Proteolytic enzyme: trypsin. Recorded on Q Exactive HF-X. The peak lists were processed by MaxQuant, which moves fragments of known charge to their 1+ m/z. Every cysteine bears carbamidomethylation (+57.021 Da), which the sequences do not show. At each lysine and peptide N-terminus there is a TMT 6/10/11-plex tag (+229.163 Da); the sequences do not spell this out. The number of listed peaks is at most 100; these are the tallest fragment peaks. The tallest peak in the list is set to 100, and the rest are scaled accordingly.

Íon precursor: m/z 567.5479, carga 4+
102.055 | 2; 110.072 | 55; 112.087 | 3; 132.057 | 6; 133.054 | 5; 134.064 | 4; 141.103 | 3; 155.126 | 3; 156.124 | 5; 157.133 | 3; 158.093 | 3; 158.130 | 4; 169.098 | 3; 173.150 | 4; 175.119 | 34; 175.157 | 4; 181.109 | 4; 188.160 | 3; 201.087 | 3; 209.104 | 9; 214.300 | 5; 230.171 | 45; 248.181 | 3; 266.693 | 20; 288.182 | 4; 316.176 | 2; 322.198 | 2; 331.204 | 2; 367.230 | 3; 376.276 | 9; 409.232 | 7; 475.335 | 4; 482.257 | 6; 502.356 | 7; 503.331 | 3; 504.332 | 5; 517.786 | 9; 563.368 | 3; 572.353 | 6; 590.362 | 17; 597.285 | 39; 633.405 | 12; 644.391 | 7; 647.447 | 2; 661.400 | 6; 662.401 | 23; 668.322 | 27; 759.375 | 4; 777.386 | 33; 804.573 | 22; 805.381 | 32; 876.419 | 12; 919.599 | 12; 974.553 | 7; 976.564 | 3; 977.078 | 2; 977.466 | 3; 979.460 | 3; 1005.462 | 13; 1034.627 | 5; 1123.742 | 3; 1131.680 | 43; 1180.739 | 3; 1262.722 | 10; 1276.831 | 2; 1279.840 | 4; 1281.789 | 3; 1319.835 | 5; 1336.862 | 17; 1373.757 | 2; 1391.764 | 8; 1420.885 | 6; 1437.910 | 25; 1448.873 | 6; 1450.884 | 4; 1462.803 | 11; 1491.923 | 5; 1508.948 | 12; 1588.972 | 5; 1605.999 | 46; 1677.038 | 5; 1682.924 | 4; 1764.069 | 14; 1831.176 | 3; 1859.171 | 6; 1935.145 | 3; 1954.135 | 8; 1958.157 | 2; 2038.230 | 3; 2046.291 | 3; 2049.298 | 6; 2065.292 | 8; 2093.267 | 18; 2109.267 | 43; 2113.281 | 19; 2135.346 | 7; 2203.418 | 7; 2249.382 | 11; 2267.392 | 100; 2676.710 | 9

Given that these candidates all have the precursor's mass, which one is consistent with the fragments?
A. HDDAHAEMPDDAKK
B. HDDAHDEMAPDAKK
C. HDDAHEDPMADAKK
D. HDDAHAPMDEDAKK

A fits best. The b and y ions that match come to 15 for A, 9 for B, 9 for C and 11 for D.

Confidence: confident
Matched peaks: 376.276 [y1], 804.573 [y3], 919.599 [y4], 1034.627 [y5], 1131.680 [y6], 1262.722 [y7], 1391.764 [y8], 1462.803 [y9], 367.230 [b1], 482.257 [b2], 597.285 [b3], 668.322 [b4], 805.381 [b5], 876.419 [b6], 1005.462 [b7], 1373.757 [y8-H2O], 777.386 [a5], 977.466 [a7], 102.055 [imm. E], 110.072 [imm. H], 230.171 [cleaved tag]